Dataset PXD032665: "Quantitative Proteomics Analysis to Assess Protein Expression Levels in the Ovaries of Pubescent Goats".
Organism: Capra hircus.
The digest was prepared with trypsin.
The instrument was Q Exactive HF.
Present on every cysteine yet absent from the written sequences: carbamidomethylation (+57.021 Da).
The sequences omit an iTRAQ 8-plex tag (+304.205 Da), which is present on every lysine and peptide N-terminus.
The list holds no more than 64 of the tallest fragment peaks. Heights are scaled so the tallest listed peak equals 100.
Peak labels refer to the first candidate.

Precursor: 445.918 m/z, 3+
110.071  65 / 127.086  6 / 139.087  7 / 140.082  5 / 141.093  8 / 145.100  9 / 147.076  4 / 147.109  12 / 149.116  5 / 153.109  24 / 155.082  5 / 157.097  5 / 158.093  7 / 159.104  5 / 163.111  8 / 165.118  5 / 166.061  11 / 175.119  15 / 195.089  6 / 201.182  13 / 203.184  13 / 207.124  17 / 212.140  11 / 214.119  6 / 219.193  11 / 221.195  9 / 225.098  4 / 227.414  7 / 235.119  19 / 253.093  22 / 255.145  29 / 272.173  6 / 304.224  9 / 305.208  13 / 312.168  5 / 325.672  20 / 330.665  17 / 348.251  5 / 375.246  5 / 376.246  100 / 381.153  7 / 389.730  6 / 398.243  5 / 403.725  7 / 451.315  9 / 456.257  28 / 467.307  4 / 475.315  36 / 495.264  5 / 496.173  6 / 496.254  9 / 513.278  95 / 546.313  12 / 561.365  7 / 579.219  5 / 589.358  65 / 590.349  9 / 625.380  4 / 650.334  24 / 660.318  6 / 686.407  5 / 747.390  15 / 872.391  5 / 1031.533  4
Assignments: 175.119 is y1 +R, 272.173 is y2 +P, 456.257 is y4 +PS, 513.278 is y5 +G, 650.334 is y6 +H, 325.672 is y6^2+, 747.390 is y7 +P, 376.246 is b1 +A, 475.315 is b2 +V, 589.358 is b3 +N, 686.407 is b4 +P, 158.093 is y1-17, 255.145 is y2-17, 495.264 is y5-18, 496.254 is y5-17, 403.725 is b5-17^2+, 348.251 is a1, 561.365 is a3, 127.086 is GP-28 internal, 155.082 is GP internal, 195.089 is HG internal, 207.124 is PH-28 internal, 214.119 is VN internal, 235.119 is PH internal, 110.071 is imm(H)
ID: AVNPHGPSPR (prob. 0.99)
Modifications: only the fixed ones | Molecular formula: C51[13C]7H94N19[15N]O16 | Calculated monoisotopic mass: 1334.7362 Da | Backbone bonds with an ion: 8 of 9 | Protein's organism: Capra hircus